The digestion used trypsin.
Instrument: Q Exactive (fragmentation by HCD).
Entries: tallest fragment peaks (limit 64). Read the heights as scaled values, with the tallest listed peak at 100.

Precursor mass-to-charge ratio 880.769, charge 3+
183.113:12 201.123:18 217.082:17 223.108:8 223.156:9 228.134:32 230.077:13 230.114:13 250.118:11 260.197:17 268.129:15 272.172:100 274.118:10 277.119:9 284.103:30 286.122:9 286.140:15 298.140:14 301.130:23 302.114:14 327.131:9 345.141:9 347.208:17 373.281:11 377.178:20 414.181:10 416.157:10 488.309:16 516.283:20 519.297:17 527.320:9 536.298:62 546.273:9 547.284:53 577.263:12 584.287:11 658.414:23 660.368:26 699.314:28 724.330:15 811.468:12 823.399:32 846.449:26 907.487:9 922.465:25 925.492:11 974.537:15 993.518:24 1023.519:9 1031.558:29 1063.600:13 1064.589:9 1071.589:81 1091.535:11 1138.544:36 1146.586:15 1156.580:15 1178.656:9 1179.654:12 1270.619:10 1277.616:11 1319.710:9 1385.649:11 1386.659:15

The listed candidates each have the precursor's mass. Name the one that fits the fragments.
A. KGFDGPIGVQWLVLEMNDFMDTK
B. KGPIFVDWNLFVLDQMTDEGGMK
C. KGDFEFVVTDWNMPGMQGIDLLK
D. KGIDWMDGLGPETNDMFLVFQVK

The answer is C, KGDFEFVVTDWNMPGMQGIDLLK.

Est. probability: 0.99
Marked peaks:
| m/z | ion |
|---|---|
| 260.197 | y2 |
| 373.281 | y3 |
| 488.309 | y4 |
| 658.414 | y6 |
| 974.537 | y9 |
| 1071.589 | y10 |
| 536.298 | y10++ |
| 577.263 | b5 |
| 724.330 | b6 |
| 823.399 | b7 |
| 922.465 | b8 |
| 1023.519 | b9 |
| 1138.544 | b10 |
| 286.122 | int MPG |
| 286.140 | int GID |
| 414.181 | int PGMQ |
| 416.157 | int DWN |
| 584.287 | int PGMQGI |